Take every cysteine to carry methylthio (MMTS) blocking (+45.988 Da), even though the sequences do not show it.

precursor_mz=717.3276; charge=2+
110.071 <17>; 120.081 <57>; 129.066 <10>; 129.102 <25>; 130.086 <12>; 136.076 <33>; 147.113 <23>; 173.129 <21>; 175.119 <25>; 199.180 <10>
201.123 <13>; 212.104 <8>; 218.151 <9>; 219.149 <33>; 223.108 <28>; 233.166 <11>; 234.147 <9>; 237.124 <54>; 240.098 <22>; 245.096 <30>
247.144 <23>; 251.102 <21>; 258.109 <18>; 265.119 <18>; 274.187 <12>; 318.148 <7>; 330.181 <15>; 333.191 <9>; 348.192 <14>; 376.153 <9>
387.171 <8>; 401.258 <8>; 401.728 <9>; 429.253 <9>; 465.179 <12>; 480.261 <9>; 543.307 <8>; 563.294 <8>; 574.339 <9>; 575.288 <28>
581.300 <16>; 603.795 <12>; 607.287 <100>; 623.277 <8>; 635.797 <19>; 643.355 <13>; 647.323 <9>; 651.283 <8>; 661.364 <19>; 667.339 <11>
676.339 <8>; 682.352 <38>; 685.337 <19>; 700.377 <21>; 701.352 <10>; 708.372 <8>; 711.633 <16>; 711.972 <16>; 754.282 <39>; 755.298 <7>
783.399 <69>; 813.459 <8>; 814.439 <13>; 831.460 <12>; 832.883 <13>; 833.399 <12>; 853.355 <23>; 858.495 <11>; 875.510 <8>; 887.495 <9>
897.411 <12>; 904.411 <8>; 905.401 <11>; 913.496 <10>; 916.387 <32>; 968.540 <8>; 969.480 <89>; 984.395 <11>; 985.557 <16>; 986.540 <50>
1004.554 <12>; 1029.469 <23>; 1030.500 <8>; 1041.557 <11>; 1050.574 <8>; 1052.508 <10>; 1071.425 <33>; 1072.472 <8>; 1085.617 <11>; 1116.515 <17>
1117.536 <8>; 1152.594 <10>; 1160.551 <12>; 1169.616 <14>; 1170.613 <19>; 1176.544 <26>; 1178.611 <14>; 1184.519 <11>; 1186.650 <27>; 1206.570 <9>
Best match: YGPM[Oxidation]WTTTFGTR [99%]
Formula: C65H92N16O19S | Mass error: -2.7 ppm | Intensity explained: 31% | Bond coverage: 10 of 11 | From protein: Sterol 26-hydroxylase, mitochondrial (Cyp27a1, P17178) | Organism: Rattus norvegicus | Order not shown by the fragments: G10-T11
Ions assigned: Imm-F at 120.08; Imm-Y at 136.08; y1+ at 175.12; b3+ at 318.15; y3+ at 333.19; b4+ at 465.18; y4+ at 480.26; y5-H2O+ at 563.29; y10-CH4SO++ at 575.29; y5+ at 581.30; y11-CH4SO++ at 603.80; y10++ at 607.29; y11++ at 635.80; y6+ at 682.35; y7+ at 783.40; b7+ at 853.36; y8+ at 969.48; y9+ at 1116.52

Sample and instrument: The sample originates from Rattus norvegicus. Experimental condition: strain: BXH6 recombinant inbred; material: liver; genotype: wild type. The digest was prepared with trypsin. The fragmentation method was HCD, and the measurements were made on Orbitrap Exploris 480.